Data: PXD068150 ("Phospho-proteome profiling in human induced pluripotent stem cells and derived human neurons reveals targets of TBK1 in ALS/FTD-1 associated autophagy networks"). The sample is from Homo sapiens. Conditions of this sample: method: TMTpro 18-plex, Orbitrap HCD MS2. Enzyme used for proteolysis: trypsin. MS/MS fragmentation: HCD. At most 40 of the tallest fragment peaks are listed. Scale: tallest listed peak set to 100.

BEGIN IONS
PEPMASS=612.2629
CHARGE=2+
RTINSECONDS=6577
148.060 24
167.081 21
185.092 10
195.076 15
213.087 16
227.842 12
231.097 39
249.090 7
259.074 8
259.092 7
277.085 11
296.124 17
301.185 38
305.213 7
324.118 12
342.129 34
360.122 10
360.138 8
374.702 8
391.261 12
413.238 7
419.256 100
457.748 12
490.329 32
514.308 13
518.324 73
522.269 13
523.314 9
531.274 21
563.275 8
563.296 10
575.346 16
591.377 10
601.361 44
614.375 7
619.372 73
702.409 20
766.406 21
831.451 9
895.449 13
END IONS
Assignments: 148.060 [y1 +E], 419.256 [b1 +(+304.21)-N], 518.324 [b2 +V], 619.372 [b3 +T], 766.406 [b4 +M(+15.99)], 895.449 [b5 +E], 231.097 [y2-H3PO4], 360.138 [y3-H3PO4], 601.361 [b3-H2O], 702.409 [b4-CH4SO], 831.451 [b5-CH4SO], 391.261 [a1], 490.329 [a2], 591.377 [a3], 563.275 [precursor-H3PO4++], 249.090 [internal TM(+15.99)], 259.074 [internal M(+15.99)E-H2O], 277.085 [internal M(+15.99)E], 305.213 [tag ion]
Proposed sequence: (+304.21)-NVTM(+15.99)ET(+79.97)E
How sure: near certain
Competing matches: -
Formula: C40[13C]7H80N9[15N]2O22PS; Error: -0.1 ppm; Matched intensity: 63%; Bonds covered: 6 of 6; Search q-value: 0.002; Protein match: Signal recognition particle 9 kDa protein (SRP9, P49458); Organism: Homo sapiens; Observed mass: 1222.511 Da; Residues the ladder does not order: none